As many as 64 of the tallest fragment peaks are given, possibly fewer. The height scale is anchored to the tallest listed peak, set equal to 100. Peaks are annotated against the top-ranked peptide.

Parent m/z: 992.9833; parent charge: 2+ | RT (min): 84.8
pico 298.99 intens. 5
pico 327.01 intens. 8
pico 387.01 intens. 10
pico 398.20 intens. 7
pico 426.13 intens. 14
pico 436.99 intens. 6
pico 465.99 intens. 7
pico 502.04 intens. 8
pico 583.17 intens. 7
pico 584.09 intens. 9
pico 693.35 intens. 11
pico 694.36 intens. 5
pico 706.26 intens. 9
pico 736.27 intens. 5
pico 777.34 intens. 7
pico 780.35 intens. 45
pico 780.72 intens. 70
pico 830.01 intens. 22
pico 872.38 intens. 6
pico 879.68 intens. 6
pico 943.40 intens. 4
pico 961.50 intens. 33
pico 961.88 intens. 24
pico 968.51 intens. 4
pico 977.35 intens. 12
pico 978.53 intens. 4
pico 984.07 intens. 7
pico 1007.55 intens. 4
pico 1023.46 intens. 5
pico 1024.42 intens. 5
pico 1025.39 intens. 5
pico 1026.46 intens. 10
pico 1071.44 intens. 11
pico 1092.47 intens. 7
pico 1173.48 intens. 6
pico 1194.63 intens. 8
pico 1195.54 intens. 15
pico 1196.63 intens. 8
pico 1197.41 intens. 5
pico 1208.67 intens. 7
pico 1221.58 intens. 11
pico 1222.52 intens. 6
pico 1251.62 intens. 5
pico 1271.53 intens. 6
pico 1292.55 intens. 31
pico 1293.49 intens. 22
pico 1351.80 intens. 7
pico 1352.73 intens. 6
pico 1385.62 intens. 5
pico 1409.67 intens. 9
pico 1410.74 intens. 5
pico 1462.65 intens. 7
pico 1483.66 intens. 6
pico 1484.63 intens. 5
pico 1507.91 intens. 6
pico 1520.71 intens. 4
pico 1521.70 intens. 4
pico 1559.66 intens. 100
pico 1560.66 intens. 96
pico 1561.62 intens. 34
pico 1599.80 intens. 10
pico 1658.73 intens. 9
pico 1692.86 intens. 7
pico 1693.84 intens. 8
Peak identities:
327.01 → b4
387.01 → y3
398.20 → a5
426.13 → b5
502.04 → y4
693.35 → b8
694.36 → b8 isotope
706.26 → y6
777.34 → y7
780.72 → y15++
830.01 → y16++
943.40 → y19++
977.35 → y9
978.53 → y9 isotope
984.07 → precursor-H2O++
1092.47 → y10
1208.67 → b13
1221.58 → y11
1222.52 → y11 isotope
1251.62 → a14
1292.55 → y12
1293.49 → y12 isotope
1462.65 → y14
1483.66 → b16
1484.63 → b16 isotope
1559.66 → y15
1560.66 → y15 isotope
1658.73 → y16
Plausible peptides:
1. VGGIVPGIAEDAEAGFDPDR 99%
Calculated mass: 1983.9538 Da
Error: -0.9 ppm
Bonds covered: 12 of 19
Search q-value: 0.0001
Order not fixed by the main ion series: G2-I4, G7-I8, A12-E13, G15-F16, P18-R20

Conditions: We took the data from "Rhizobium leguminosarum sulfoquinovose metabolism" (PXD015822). Material from Rhizobium cf. leguminosarum was analysed. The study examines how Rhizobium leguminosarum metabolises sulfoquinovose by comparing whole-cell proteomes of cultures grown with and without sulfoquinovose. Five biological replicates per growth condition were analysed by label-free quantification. Sample details: material: whole cell lysate; treatment: sulfoquinovose. Digestion protease: trypsin. The mass spectrometer used was LTQ Orbitrap Elite, with CID as the fragmentation method. Fragments were measured at unit resolution, so match them within 0.5 m/z.